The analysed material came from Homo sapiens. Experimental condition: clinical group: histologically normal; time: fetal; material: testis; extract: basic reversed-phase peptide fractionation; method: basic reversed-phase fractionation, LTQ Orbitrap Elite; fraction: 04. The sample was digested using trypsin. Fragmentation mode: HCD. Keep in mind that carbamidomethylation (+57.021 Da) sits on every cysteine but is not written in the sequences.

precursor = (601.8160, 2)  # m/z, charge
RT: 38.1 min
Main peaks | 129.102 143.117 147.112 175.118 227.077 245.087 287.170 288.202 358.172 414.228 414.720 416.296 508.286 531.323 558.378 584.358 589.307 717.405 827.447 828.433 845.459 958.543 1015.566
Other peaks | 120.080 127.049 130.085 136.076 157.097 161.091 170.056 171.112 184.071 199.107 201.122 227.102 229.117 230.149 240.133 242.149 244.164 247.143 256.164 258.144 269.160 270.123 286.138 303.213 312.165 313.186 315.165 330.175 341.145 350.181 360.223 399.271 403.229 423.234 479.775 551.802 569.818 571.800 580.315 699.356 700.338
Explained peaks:
  147.112 y1
  303.213 y2
  416.296 y3
  531.323 y4
  717.405 y5
  845.459 y6
  423.234 y6^2+
  958.543 y7
  479.775 y7^2+
  1015.566 y8
  508.286 y8^2+
  551.802 y9^2+
  245.087 b3
  358.172 b4
  129.102 y1-18
  130.085 y1-17
  399.271 y3-17
  827.447 y6-18
  828.433 y6-17
  414.228 y6-18^2+
  414.720 y6-17^2+
  170.056 b2-18
  227.077 b3-18
  330.175 a4
  143.117 GI-28 internal
  171.112 GI internal
  201.122 DL-28 internal
  229.117 DL internal
  240.133 SGI-18 internal
  242.149 IQ internal
  258.144 SGI internal
Likeliest peptide: (carb)-GSGIQWDLRK
Posterior probability: 99%
Formula: C52H83N17O16
Calculated mass: 1201.6204 Da
Mass error: -2.4 ppm
Protein: NADH dehydrogenase [ubiquinone] iron-sulfur protein 2, mitochondrial (NDUFS2, O75306)
Protein positions: 295-304
Protein's organism: Homo sapiens
Precursor neutral mass: 1201.617 Da
Residues whose order the peaks leave open: none